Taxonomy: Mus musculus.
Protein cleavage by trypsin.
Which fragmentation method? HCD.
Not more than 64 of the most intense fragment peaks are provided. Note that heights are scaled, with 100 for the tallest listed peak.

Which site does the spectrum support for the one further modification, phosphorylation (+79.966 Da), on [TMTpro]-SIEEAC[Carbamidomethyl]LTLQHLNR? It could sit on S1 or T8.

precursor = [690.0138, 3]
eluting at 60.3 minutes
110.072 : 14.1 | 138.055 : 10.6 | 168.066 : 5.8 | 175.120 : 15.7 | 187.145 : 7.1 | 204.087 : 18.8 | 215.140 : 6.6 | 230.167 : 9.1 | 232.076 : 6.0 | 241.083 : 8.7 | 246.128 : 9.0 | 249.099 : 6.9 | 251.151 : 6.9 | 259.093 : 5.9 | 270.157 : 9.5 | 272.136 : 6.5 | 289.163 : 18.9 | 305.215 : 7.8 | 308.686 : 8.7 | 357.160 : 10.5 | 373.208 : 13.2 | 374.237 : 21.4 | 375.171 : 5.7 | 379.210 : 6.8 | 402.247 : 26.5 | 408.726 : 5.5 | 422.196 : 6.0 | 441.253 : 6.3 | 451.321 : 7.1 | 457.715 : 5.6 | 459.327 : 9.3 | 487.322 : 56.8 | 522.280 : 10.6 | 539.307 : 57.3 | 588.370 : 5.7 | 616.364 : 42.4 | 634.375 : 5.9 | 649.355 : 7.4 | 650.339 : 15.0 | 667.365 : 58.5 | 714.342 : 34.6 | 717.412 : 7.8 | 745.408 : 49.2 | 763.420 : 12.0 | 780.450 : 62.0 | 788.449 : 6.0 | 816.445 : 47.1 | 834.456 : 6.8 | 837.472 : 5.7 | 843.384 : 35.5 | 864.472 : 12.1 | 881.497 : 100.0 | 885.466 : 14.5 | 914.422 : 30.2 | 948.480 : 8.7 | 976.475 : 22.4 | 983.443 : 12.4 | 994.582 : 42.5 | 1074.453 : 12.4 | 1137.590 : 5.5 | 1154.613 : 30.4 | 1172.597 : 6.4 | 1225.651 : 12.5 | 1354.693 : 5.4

The fragment evidence, b4 at 843.384, y7 at 881.497 and y8 at 994.582, agrees with S1 but not with T8. Site = S1; peptide = [TMTpro]-S[Phospho]IEEAC[Carbamidomethyl]LTLQHLNR.

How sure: very high
Assigned peaks: 110.072 -> imm H | 175.120 -> y1 | 187.145 -> int. LT-CO | 215.140 -> int. LT | 232.076 -> int. AC[Carbamidomethyl] | 241.083 -> int. EE-H2O | 251.151 -> int. HL | 259.093 -> int. EE | 270.157 -> y4(2+) | 272.136 -> y2-NH3 | 289.163 -> y2 | 305.215 -> whole tag | 357.160 -> int. C[Carbamidomethyl]LT-H2O | 375.171 -> int. C[Carbamidomethyl]LT | 379.210 -> int. LQH | 402.247 -> y3 | 441.253 -> y7(2+) | 487.322 -> b2-H3PO4 | 522.280 -> y4-NH3 | 539.307 -> y4 | 616.364 -> b3-H3PO4 | 650.339 -> y5-NH3 | 667.365 -> y5 | 714.342 -> b3 | 745.408 -> b4-H3PO4 | 763.420 -> y6-NH3 | 780.450 -> y6 | 816.445 -> b5-H3PO4 | 843.384 -> b4 | 864.472 -> y7-NH3 | 881.497 -> y7 | 914.422 -> b5 | 976.475 -> b6-H3PO4 | 994.582 -> y8 | 1074.453 -> b6 | 1137.590 -> y9-NH3 | 1154.613 -> y9 | 1225.651 -> y10 | 1354.693 -> y11